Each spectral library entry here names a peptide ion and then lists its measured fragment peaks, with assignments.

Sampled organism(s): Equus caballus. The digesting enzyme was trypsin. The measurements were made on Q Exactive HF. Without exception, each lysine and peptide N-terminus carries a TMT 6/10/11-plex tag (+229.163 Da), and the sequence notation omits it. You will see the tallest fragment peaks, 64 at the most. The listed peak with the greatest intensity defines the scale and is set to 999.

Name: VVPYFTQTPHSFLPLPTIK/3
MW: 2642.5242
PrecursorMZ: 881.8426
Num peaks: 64
110.072 124 immonium H
120.081 155 immonium F
136.076 41 immonium Y
166.061 51
175.119 44
183.149 62 internal LP-CO
207.124 203 internal PH-CO
211.144 65 internal LP
225.098 43 internal HS
230.114 65 internal TQ
230.170 361 tag ion
235.119 321 internal PH
248.181 41
261.123 65 internal PY
277.129 83
301.244 118 a1
304.140 59 internal PHS-H2O
313.150 42
322.150 70 internal PHS
329.238 321 b1
376.275 333 y1
400.311 77 a2
428.307 576 b2
441.224 48
451.209 66
459.769 55
468.773 43
469.220 49 internal PHSF
489.359 147 y2
554.308 52
574.321 51
582.303 74 internal PHSFL
590.407 53 y3
654.475 49
686.884 43
687.460 999 y4
688.422 224 b4
700.382 218 b10++
714.400 45
720.335 46
729.900 124
734.892 122 b11-H2O++
735.394 128 b11-H2O++ M+1
743.899 139 b11++
794.430 44
800.543 98 y5
803.436 49
807.497 54 a5
808.428 121 b12-H2O++
817.432 40 b12++
817.933 58 b12++ M+1
835.491 217 b5
873.974 53 b13++
897.597 764 y6
918.527 41 b6-H2O
936.539 123 b6
1010.680 102 y7
1064.598 174 b7
1121.624 46
1147.635 58 b8-H2O
1157.751 49 y8
1165.646 261 b8
1244.782 58 y9
1260.691 42
How sure: firm, 99%

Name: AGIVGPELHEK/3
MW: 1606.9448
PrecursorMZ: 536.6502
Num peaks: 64
110.072 999 immonium H
120.081 48
138.066 24
155.081 104 internal GP
166.061 32
166.086 42
175.119 32
176.159 36
188.160 27
199.107 92 internal PE-CO
213.094 97
223.155 28 internal LH-CO
227.102 116 internal PE
229.166 25
230.170 407 tag ion
234.123 29
239.113 38 internal HE-CO
248.180 70
249.098 28 internal HE-H2O
251.150 61 internal LH
256.128 39
267.108 100 internal HE
273.212 31 a1
284.124 98 internal GPE
285.693 28
301.207 77 b1
302.992 36
303.681 33
314.205 34
315.258 23
321.692 403 y3++
344.212 41
358.228 247 b2
376.275 518 y1
378.233 34 y4++
380.192 33 internal ELH
429.301 29
443.318 274 a3
457.296 24
471.312 619 b3
487.262 23
487.307 91 y2-H2O
487.620 25
491.281 34 y6++
505.318 817 y2
519.793 37 y7++
542.386 57 a4
570.381 419 b4
592.854 26
594.353 26
627.402 685 b5
642.376 453 y3
725.903 29
732.444 22
755.459 102 y4
825.502 196 a7
853.497 411 b7
866.492 24 y5-H2O
916.567 22
917.566 29
938.588 48 a8
966.581 96 b8
981.555 35 y6
1038.578 62 y7
How sure: firm, 99%